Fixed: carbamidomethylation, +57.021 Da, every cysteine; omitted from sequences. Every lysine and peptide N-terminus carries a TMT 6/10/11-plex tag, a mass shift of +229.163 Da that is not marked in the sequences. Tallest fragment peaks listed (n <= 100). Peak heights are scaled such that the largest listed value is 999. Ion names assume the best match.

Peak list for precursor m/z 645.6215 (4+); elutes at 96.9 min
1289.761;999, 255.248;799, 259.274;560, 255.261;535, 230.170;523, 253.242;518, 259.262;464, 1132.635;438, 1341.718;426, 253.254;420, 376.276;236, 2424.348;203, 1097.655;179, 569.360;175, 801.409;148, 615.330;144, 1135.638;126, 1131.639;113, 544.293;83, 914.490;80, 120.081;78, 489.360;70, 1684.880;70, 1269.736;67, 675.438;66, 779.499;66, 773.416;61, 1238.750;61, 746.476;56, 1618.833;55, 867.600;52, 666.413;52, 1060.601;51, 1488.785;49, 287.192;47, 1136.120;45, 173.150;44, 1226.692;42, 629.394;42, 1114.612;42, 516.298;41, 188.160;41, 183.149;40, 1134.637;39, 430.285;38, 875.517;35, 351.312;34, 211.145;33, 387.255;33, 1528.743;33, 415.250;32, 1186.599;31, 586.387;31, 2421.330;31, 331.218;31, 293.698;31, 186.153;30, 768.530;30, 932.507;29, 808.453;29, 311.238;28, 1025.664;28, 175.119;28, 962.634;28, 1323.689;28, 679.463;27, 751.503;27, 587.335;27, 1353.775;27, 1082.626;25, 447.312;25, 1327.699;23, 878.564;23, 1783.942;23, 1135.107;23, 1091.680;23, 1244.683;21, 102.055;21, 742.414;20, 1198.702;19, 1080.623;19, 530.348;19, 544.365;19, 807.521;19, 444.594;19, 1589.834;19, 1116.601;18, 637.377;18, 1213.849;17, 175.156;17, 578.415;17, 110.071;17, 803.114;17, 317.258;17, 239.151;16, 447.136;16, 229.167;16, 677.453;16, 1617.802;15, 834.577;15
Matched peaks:
  102.06 immonium E
  120.08 immonium F
  230.17 whole tag
  293.70 b3(2+)
  331.22 b1
  376.28 y1
  430.29 b2
  569.36 b3-NH3
  586.39 b3
  666.41 b4-NH3
  779.50 b5-NH3
  834.58 y3
  878.56 b6-NH3
  962.63 y4
  1080.62 b8-NH3
  1091.68 y5
  1097.66 b8
  1198.70 a9
  1226.69 b9
  1238.75 y6
  1341.72 b10
  1353.78 y7
  1488.79 b11
  1684.88 y10
  1783.94 y11
Best match: TVRPLVSDEDFEQTKK
Probability correct: 99%
Precursor error: -0.2 ppm; Matched intensity: 23%; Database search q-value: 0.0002; From protein: Carnitine O-acetyltransferase (MGAL_10B052664, A0A8B6DJD2); Organism: Mytilus galloprovincialis; Measured neutral mass: 2578.457 Da

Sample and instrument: Species sampled: Mytilus galloprovincialis. Conditions of this sample: material: oocytes; multiplexed conditions: seawater control, DMSO 1.5 M, ethylene glycol 1.5 M, each cryoprotectant with flash freezing or monitored slow freezing; fraction: 5. The protease used was trypsin. The experiment used LTQ Orbitrap Elite as its mass spectrometer.